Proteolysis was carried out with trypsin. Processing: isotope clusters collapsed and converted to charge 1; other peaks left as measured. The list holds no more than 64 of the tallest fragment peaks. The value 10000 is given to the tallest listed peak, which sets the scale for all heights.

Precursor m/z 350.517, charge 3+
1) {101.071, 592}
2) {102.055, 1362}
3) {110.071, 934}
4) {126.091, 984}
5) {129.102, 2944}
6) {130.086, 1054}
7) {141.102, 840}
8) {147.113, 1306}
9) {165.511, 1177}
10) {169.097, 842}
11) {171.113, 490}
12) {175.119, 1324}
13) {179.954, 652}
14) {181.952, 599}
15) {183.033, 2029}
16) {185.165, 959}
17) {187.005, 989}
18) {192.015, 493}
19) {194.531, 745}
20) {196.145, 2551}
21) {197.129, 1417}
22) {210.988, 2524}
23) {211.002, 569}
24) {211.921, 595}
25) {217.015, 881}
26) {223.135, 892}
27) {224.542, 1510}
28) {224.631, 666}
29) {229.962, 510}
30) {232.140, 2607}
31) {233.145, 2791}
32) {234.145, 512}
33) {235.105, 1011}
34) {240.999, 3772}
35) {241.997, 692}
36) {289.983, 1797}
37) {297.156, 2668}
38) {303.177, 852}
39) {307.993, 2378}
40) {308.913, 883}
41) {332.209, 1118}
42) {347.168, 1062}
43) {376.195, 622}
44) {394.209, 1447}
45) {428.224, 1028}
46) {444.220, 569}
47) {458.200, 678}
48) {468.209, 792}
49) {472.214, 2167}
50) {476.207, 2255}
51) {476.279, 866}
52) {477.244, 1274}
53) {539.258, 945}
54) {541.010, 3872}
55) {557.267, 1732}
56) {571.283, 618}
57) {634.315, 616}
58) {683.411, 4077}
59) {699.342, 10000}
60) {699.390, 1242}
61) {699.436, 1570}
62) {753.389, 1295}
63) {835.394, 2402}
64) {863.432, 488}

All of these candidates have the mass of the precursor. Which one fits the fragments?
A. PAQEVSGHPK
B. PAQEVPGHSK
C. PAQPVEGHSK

Chosen: C (PAQPVEGHSK).

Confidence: 99%
Peak identities:
  147.113 y1+
  234.145 y2+
  428.224 y4+
  557.267 y5+
  753.389 y7+
  169.097 b2+
  297.156 b3+
  394.209 b4+
  129.102 y1-H2O+
  130.086 y1-NH3+
  539.258 y5-H2O+
  863.432 y8-H2O+
  376.195 b4-H2O+
  141.102 a2+
  101.071 immonium Q
  102.055 immonium E
  110.071 immonium H